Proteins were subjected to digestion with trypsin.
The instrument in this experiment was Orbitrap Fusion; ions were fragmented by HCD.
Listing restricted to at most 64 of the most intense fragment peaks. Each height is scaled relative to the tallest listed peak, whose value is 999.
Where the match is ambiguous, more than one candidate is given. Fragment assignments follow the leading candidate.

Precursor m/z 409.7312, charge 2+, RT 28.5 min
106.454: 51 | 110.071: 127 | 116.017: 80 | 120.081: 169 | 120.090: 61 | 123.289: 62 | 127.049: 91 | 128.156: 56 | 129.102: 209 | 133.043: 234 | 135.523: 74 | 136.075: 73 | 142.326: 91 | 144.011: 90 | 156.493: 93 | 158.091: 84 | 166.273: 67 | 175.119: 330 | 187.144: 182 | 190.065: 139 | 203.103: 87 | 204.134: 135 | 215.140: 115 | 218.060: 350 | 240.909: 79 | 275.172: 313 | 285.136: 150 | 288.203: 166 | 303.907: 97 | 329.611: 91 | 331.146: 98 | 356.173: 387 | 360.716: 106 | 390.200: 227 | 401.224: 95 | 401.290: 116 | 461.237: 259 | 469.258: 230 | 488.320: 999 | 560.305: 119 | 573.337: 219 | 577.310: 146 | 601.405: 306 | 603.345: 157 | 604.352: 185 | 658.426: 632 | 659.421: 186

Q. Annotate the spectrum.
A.
y4: 488.320
y6: 658.426
b2: 218.060
y1: 175.119
y5: 601.405
a1: 133.043
y2: 288.203
a2: 190.065
y3: 401.290
b3: 331.146
y1-17: 158.091

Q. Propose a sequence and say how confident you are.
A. C(cam)GLSLLR
Confidence: very strong, 99%

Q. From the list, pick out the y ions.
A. y1, y2, y3, y4, y5 and y6.

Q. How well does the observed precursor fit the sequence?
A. With a calculated m/z of 409.7313, the error comes to -0.2 ppm.